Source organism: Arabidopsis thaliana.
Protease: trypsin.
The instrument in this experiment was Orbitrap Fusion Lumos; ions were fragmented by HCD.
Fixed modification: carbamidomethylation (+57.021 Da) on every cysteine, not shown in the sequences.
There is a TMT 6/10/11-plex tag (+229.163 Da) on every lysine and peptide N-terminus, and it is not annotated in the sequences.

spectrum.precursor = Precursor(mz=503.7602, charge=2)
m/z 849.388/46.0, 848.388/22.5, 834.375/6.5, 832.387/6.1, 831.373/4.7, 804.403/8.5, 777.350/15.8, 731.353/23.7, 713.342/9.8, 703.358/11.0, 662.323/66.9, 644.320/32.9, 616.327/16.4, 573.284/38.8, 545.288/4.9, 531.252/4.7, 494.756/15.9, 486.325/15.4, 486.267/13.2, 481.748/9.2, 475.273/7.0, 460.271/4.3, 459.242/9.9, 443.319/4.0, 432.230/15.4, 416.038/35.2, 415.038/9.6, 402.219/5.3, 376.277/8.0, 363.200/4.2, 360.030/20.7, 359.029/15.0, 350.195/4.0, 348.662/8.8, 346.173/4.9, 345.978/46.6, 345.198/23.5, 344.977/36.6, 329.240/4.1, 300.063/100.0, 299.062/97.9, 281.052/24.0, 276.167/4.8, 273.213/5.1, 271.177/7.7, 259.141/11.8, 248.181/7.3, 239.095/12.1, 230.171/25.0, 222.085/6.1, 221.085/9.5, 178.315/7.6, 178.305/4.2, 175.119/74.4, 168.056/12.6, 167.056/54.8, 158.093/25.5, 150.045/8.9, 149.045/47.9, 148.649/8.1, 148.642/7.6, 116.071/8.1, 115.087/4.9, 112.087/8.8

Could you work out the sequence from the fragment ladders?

The neutral mass calculated from the precursor m/z 503.7602 and charge 2+ is 1005.506 Da.

y ions: C-terminus first, starting mass water plus a proton (19.018):
y1 175.119: +156.101 = R
y2 276.167: +101.048 = T
y3 363.200: +87.033 = S
y? 662.323: +299.123 = residues not identified by this step
From the final y ion to the full peptide (MH+): 344.19 = D with the terminal +229.16

b-ion series, N-terminus onward, starting at 1.007 (a proton):
b1 345.198: +344.191 = D with the terminal +229.16
b2 402.219: +57.021 = G
b3 459.242: +57.023 = G
b4 573.284: +114.042 = N
b5 644.320: +71.036 = A
b6 731.353: +87.033 = S
Difference between MH+ less water and the last b ion: 257.15 = a gap (could be R + T, in either order)

DGGNASTR matches; calculated mass 1005.504 Da.

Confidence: 99%
Fragment assignments:
| m/z | ion |
|---|---|
| 112.087 | imm R-NH3 |
| 158.093 | y(1)-NH3 |
| 175.119 | y(1) |
| 230.171 | cleaved tag |
| 259.141 | y(2)-NH3 |
| 276.167 | y(2) |
| 345.198 | b(1) |
| 346.173 | y(3)-NH3 |
| 363.200 | y(3) |
| 402.219 | b(2) |
| 459.242 | b(3) |
| 494.756 | p-H2O++ |
| 531.252 | y(5)-NH3 |
| 545.288 | a(4) |
| 573.284 | b(4) |
| 616.327 | a(5) |
| 644.320 | b(5) |
| 662.323 | y(7) |
| 703.358 | a(6) |
| 713.342 | b(6)-H2O |
| 731.353 | b(6) |